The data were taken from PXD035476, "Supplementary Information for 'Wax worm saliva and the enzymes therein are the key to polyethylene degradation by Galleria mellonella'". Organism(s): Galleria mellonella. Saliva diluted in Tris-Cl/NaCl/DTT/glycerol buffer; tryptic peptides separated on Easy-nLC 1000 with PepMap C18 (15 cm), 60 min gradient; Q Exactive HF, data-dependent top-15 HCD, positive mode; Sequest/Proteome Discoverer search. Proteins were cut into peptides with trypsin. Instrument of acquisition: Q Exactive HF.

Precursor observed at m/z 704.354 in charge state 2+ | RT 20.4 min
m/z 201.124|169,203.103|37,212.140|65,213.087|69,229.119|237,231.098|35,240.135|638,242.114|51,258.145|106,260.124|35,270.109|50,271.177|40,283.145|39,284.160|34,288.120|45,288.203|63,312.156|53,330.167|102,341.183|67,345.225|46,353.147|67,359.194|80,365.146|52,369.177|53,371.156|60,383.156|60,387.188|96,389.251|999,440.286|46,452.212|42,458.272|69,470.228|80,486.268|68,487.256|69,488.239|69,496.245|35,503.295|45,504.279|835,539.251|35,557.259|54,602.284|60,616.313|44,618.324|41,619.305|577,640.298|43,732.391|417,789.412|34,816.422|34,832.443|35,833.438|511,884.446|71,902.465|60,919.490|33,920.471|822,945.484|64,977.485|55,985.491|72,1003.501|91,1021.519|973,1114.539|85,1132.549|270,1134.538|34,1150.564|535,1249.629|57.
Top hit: GTVETSTIDN(+0.98)TIR
Posterior probability: 0.99
Could also be: none in contention
Mods: deamidation on N10
Chemical formula: C57H98N16O25
Calculated monoisotopic mass: 1406.6889 Da
Share of listed intensity explained: 84%
Bond coverage: 10 of 12
Stretches of unproven order: G1-T2, I12-R13
Peak labels: 288.203 = y2, 389.251 = y3, 504.279 = y4, 619.305 = y5, 732.391 = y6, 833.438 = y7, 920.471 = y8, 1021.519 = y9, 1150.564 = y10, 1249.629 = y11, 258.145 = b3, 387.188 = b4, 488.239 = b5, 271.177 = y2-NH3, 486.268 = y4-H2O, 487.256 = y4-NH3, 602.284 = y5-NH3, 902.465 = y8-H2O, 1003.501 = y9-H2O, 1132.549 = y10-H2O, 616.313 = y11-H2O²⁺, 240.135 = b3-H2O, 369.177 = b4-H2O, 470.228 = b5-H2O, 557.259 = b6-H2O, 359.194 = a4, 201.124 = int(TV), 203.103 = int(ET-CO), 213.087 = int(ET-H2O), 229.119 = int(VE), 231.098 = int(ET), 312.156 = int(TVE-H2O), 330.167 = int(TVE)